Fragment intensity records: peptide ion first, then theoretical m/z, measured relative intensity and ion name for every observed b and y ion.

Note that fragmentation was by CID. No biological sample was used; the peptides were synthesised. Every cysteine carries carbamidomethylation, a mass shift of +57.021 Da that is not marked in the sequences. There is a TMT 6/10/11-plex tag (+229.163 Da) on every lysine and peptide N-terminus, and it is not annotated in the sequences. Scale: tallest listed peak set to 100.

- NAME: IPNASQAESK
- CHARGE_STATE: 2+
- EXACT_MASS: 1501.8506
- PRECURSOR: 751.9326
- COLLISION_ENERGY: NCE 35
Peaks
* 343.254|30 b1
* 376.276|4 y1
* 463.308|14 y2
* 554.350|2 b3
* 580.809|19 y9^2+
* 592.350|7 y3
* 625.387|4 b4
* 663.387|8 y4
* 712.419|4 b5
* 791.446|4 y5
* 840.478|3 b6
* 878.478|7 y6
* 911.515|2 b7
* 949.515|6 y7
* 1040.557|8 b8
* 1063.558|2 y8
* 1127.589|2 b9
* 1160.611|100 y9

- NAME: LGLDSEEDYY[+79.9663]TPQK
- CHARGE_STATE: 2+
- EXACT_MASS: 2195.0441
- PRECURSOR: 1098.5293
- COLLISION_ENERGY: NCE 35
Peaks
* 343.254|4 b1
* 376.276|36 y1
* 400.276|5 b2
* 504.334|6 y2
* 513.360|9 b3
* 601.387|68 y3
* 628.387|100 b4
* 676.802|1 y8^2+
* 702.435|32 y4
* 715.419|7 b5
* 741.324|10 y9^2+
* 784.840|4 y10^2+
* 842.353|8 y11^2+
* 844.461|28 b6
* 898.895|3 y12^2+
* 927.406|5 y13^2+
* 945.464|20 y5
* 973.504|29 b7
* 1088.531|58 b8
* 1108.528|41 y6
* 1223.555|15 y7
* 1251.594|16 b9
* 1352.597|9 y8
* 1481.640|2 y9
* 1494.624|24 b10
* 1568.672|62 y10
* 1595.672|14 b11
* 1683.699|5 y11
* 1692.724|4 b12
* 1796.783|2 y12
* 1820.783|21 b13
* 1853.804|8 y13

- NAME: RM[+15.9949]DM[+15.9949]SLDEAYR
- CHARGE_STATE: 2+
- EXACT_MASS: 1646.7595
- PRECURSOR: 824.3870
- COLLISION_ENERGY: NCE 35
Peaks
* 409.219|17 y3
* 538.262|100 y4
* 648.334|50 b3
* 1000.440|50 y8
* 1110.512|50 b7

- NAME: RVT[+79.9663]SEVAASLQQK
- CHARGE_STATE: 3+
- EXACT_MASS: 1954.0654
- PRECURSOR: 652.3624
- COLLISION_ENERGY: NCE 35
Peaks
* 193.639|1 b1^2+
* 252.671|1 y2^2+
* 316.700|4 y3^2+
* 333.681|8 b3^2+
* 373.242|2 y4^2+
* 376.276|54 y1
* 377.197|15 b4^2+
* 386.271|3 b1
* 416.758|1 y5^2+
* 441.718|47 b5^2+
* 452.277|2 y6^2+
* 485.340|1 b2
* 487.795|16 y7^2+
* 491.252|45 b6^2+
* 504.334|77 y2
* 526.771|40 b7^2+
* 537.329|2 y8^2+
* 562.289|99 b8^2+
* 601.851|2 y9^2+
* 605.805|22 b9^2+
* 632.393|100 y3
* 645.367|1 y10^2+
* 662.347|7 b10^2+
* 666.354|4 b3
* 726.376|82 b11^2+
* 735.874|2 y11^2+
* 745.477|29 y4
* 753.386|1 b4
* 790.406|60 b12^2+
* 832.509|36 y5
* 882.428|3 b5
* 903.546|20 y6
* 974.583|22 y7
* 981.497|5 b6
* 1052.534|4 b7
* 1073.652|7 y8
* 1123.571|5 b8
* 1289.726|2 y10

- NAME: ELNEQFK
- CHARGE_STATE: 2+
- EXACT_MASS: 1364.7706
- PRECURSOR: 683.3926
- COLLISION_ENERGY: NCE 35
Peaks
* 359.213|100 b1
* 376.276|66 y1
* 447.748|3 y5^2+
* 472.297|50 b2
* 504.290|2 y6^2+
* 523.344|67 y2
* 586.340|59 b3
* 651.403|83 y3
* 715.382|80 b4
* 780.445|46 y4
* 843.441|62 b5
* 894.488|90 y5
* 990.509|46 b6
* 1007.572|91 y6

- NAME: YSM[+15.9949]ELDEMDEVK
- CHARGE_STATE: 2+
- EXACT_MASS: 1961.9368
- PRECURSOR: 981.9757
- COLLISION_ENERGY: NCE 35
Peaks
* 376.276|41 y1
* 393.234|14 b1
* 475.344|31 y2
* 480.266|14 b2
* 604.387|100 y3
* 627.301|3 b3
* 719.414|21 y4
* 756.344|10 b4
* 850.454|38 y5
* 869.428|14 b5
* 1094.524|17 y7
* 1113.497|14 b7
* 1207.608|21 y8
* 1244.538|10 b8
* 1336.650|7 y9
* 1359.565|52 b9
* 1488.607|14 b10
* 1570.718|10 y11
* 1587.676|17 b11

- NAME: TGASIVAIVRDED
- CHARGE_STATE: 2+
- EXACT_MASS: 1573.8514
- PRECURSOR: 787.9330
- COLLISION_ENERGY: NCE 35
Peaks
* 331.218|5 b1
* 388.239|7 b2
* 458.740|5 y8^2+
* 459.276|12 b3
* 515.282|7 y9^2+
* 534.215|7 y4
* 546.308|17 b4
* 558.798|5 y10^2+
* 594.317|2 y11^2+
* 599.379|34 b10^2+
* 622.828|2 y12^2+
* 633.284|12 y5
* 656.893|95 b11^2+
* 659.393|34 b5
* 721.414|100 b12^2+
* 746.368|20 y6
* 758.461|83 b6
* 817.405|20 y7
* 829.498|46 b7
* 916.473|27 y8
* 942.582|34 b8
* 1029.557|12 y9
* 1041.651|12 b9
* 1116.589|20 y10
* 1187.627|7 y11
* 1244.648|27 y12

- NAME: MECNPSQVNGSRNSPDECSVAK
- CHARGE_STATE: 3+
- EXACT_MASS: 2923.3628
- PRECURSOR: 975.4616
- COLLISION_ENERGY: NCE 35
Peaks
* 376.276|17 y1
* 447.313|9 y2
* 461.747|4 y6^2+
* 490.253|9 b2
* 546.381|4 y3
* 567.787|4 y8^2+
* 633.413|9 y4
* 650.284|4 b3
* 746.375|4 y11^2+
* 764.327|26 b4
* 789.891|9 y12^2+
* 793.444|13 y5
* 795.372|9 b12^2+
* 818.402|17 y13^2+
* 852.393|13 b13^2+
* 861.380|9 b5
* 875.423|9 y14^2+
* 895.909|9 b14^2+
* 922.487|83 y6
* 924.957|17 y15^2+
* 944.436|70 b15^2+
* 948.412|22 b6
* 1001.949|100 b16^2+
* 1032.503|4 y17^2+
* 1066.470|13 b17^2+
* 1076.470|13 b7
* 1081.029|17 y18^2+
* 1134.566|13 y8
* 1146.486|9 b18^2+
* 1175.539|9 b8
* 1218.066|17 y20^2+
* 1221.598|9 y9
* 1275.054|13 b21^2+
* 1282.587|13 y21^2+

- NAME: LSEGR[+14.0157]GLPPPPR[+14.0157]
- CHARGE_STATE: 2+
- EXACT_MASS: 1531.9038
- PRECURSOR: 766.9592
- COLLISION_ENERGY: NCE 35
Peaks
* 286.187|5 y2
* 343.254|22 b1
* 345.719|14 y6^2+
* 374.229|2 y7^2+
* 383.240|8 y3
* 422.248|5 b6^2+
* 430.286|11 b2
* 459.288|5 y8^2+
* 478.790|12 b7^2+
* 480.293|10 y4
* 487.798|73 y9^2+
* 527.316|39 b8^2+
* 552.320|5 y10^2+
* 559.329|39 b3
* 575.843|50 b9^2+
* 577.346|78 y5
* 595.836|13 y11^2+
* 616.350|12 b4
* 624.369|46 b10^2+
* 672.896|17 b11^2+
* 690.430|20 y6
* 747.451|56 y7
* 786.467|15 b5
* 843.489|17 b6
* 917.568|3 y8
* 956.573|100 b7
* 974.589|23 y9
* 1053.625|15 b8
* 1103.632|3 y10
* 1150.678|9 b9
* 1190.664|7 y11
* 1247.731|5 b10
* 1344.784|18 b11

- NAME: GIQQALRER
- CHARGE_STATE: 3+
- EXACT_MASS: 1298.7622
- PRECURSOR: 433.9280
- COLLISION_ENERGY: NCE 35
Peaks
* 175.119|27 y1
* 230.635|4 y3^2+
* 287.192|7 b1
* 304.162|9 y2
* 322.696|3 y5^2+
* 386.725|3 y6^2+
* 400.276|38 b2
* 450.754|2 y7^2+
* 460.263|3 y3
* 498.811|25 b7^2+
* 507.296|2 y8^2+
* 528.334|26 b3
* 563.333|100 b8^2+
* 573.347|43 y4
* 644.384|2 y5
* 656.393|10 b4
* 727.430|7 b5
* 840.514|2 b6

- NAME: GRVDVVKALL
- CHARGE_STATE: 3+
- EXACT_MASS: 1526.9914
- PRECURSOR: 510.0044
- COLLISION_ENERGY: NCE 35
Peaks
* 222.150|6 b2^2+
* 245.186|1 y2
* 271.684|2 b3^2+
* 329.198|100 b4^2+
* 378.732|7 b5^2+
* 386.778|1 y5^2+
* 428.266|40 b6^2+
* 443.293|2 b2
* 542.361|1 b3
* 606.895|6 b7^2+
* 621.411|6 y9^2+
* 642.414|8 b8^2+
* 657.388|2 b4
* 673.481|6 y4
* 698.956|6 b9^2+
* 772.549|7 y5
* 871.618|30 y6

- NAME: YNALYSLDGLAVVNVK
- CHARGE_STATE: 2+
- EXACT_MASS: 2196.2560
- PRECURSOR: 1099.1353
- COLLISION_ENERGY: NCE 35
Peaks
* 376.276|22 y1
* 393.234|2 b1
* 475.344|20 y2
* 507.276|14 b2
* 572.350|1 y9^2+
* 578.314|29 b3
* 589.387|28 y3
* 688.456|33 y4
* 691.398|35 b4
* 787.524|24 y5
* 810.482|2 y13^2+
* 854.461|37 b5
* 858.561|33 y6
* 941.493|17 b6
* 971.645|4 y7
* 1028.667|100 y8
* 1054.577|13 b7
* 1143.693|24 y9
* 1169.604|89 b8
* 1226.625|11 b9
* 1256.778|6 y10
* 1339.710|25 b10
* 1343.810|30 y11
* 1410.747|21 b11
* 1506.873|23 y12
* 1509.815|20 b12
* 1608.883|10 b13
* 1619.957|7 y13
* 1690.994|4 y14
* 1722.926|6 b14
* 1805.037|3 y15
* 1821.995|6 b15